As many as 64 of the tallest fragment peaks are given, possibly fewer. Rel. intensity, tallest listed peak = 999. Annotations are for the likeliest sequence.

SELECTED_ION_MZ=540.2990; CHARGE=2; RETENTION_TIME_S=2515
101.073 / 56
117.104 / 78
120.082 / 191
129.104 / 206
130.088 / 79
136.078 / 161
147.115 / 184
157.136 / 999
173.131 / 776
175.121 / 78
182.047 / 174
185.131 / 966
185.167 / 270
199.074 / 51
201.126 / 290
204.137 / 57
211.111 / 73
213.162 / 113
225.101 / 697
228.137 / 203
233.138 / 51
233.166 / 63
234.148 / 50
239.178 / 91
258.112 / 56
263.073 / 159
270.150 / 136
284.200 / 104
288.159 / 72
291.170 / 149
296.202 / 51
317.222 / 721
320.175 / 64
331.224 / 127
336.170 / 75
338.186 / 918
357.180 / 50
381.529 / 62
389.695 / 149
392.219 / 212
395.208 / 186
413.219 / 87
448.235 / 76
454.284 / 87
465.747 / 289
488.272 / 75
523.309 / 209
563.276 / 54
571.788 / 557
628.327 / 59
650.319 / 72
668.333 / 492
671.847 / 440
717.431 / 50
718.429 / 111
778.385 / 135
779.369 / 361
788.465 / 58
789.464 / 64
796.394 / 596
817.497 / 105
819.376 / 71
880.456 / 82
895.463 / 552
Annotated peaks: 101.073 -> imm. Q; 120.082 -> imm. F; 129.104 -> y(1)-18; 130.088 -> y(1)-17; 147.115 -> y(1); 157.136 -> a(2); 185.131 -> b(2); 234.148 -> y(2); 270.150 -> y(5)^2; 284.200 -> b(3); 291.170 -> y(3); 357.180 -> int(VQE); 389.695 -> y(7)-18^2; 392.219 -> y(4); 448.235 -> y(8)^2; 650.319 -> y(6)-18; 668.333 -> y(6); 778.385 -> y(7)-18; 779.369 -> y(7)-17; 796.394 -> y(7); 895.463 -> y(8)
Possible identities: {"ALVQEFTGSK": "99%"}
Modifications: none; Formula: C48H78N12O16; Precursor error: +16.3 ppm; Cleavages seen: 8 of 9; From protein: Transglycosylase domain-containing protein (RAK27_06790, A0AAW9JXX1); Protein positions: 348-357; Species: Carnobacterium maltaromaticum; Observed mass: 1078.583 Da; Order not fixed by the main ion series: A1-L2

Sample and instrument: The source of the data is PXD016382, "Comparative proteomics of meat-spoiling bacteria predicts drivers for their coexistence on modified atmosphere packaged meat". Experimental condition: material: bacterial cells; medium: meat simulation medium; time: exponential growth phase. The digesting enzyme was trypsin. MS2 spectra: HCD, acquired on Q Exactive HF-X.